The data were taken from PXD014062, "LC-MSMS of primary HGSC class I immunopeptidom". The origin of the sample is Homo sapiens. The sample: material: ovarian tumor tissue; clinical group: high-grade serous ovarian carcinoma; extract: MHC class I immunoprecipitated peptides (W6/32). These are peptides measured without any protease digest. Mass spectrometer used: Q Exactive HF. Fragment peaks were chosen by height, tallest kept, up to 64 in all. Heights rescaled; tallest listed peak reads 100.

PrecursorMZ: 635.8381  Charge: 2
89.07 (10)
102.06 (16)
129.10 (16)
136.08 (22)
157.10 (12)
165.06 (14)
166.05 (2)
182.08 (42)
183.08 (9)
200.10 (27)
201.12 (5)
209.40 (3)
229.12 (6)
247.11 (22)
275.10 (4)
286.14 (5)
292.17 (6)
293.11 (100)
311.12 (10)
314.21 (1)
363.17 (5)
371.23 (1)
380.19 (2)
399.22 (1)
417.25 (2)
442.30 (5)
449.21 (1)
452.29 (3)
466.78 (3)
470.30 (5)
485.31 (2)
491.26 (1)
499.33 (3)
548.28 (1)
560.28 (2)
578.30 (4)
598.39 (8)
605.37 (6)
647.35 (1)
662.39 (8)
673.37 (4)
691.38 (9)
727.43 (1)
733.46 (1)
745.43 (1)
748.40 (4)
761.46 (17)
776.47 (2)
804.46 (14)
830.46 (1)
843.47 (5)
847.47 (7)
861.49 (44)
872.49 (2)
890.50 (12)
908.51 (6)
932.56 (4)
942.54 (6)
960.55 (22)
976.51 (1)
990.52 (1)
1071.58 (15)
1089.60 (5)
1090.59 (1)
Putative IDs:
#1 AQYKSLIGVEY 0.99
Modifications: none | Elemental formula: C59H91N13O18 | Calculated mass: 1269.6605 Da | Bonds covered: 9 of 10 | Protein: Bifunctional glutamate/proline--tRNA ligase (EPRS1, P07814) | Position in protein: 940-950 | Taxon: Homo sapiens | Measured neutral mass: 1269.662 Da | Residues the ladder does not order: A1-Q2
Peak annotations: 102.06 [imm(E)], 129.10 [internal-GV-CO], 136.08 [imm(Y)], 157.10 [internal-GV], 182.08 [y(1)], 183.08 [b(2)-NH3], 200.10 [b(2)], 201.12 [internal-SL], 229.12 [internal-VE], 286.14 [internal-GVE], 292.17 [internal-YK], 293.11 [y(2)-H2O], 311.12 [y(2)], 314.21 [internal-SLI], 363.17 [b(3)], 371.23 [internal-SLIG], 399.22 [internal-IGVE], 442.30 [internal-KSLI], 449.21 [y(4)-H2O], 491.26 [b(4)], 560.28 [b(5)-H2O], 578.30 [b(5)], 673.37 [b(6)-H2O], 691.38 [b(6)], 776.47 [a(7)], 804.46 [b(7)], 843.47 [b(8)-H2O], 861.49 [b(8)], 890.50 [y(8)-H2O], 908.51 [y(8)], 932.56 [a(9)], 942.54 [b(9)-H2O], 960.55 [b(9)], 1071.58 [y(9)], 1089.60 [b(10)]